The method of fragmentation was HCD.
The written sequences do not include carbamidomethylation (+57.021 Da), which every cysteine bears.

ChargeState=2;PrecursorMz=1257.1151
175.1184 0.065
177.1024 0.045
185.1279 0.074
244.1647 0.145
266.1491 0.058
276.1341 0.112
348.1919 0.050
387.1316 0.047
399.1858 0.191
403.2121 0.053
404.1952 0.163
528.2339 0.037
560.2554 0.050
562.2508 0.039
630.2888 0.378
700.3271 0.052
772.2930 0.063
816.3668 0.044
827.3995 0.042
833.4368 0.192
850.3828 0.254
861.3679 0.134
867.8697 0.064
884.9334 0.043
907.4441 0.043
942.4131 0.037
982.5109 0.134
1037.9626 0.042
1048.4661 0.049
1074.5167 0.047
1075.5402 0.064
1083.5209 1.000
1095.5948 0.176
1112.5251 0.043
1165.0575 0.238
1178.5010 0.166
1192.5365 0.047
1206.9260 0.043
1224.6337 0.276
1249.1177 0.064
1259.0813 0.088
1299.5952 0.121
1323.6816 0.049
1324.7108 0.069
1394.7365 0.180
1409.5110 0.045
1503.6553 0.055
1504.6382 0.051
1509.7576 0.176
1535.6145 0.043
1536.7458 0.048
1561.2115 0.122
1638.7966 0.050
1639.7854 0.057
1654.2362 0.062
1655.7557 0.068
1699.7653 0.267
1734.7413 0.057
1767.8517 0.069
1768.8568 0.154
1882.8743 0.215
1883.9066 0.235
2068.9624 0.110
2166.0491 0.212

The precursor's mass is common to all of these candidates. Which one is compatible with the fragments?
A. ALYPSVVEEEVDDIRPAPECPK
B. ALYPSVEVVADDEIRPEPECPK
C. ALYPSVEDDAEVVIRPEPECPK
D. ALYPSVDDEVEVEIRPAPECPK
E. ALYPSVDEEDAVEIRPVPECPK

Answer: E, ALYPSVDEEDAVEIRPVPECPK. b and y ions matched: 11 for A, 11 for B, 13 for C, 12 for D and 18 for E.

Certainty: 0.99
Peak identities:
mz,ion
244.1647,y2
404.1952,y3
630.2888,y5
982.5109,y8
1095.5948,y9
1224.6337,y10
1394.7365,y12
1509.7576,y13
1638.7966,y14
1767.8517,y15
1882.8743,y16
2068.9624,y18
2166.0491,y19
1083.5209,y19^2+
1165.0575,y20^2+
185.1279,b2
348.1919,b3
1883.9066,b17
1074.5167,y19-H2O^2+
387.1316,int. PEC
399.1858,int. PSVD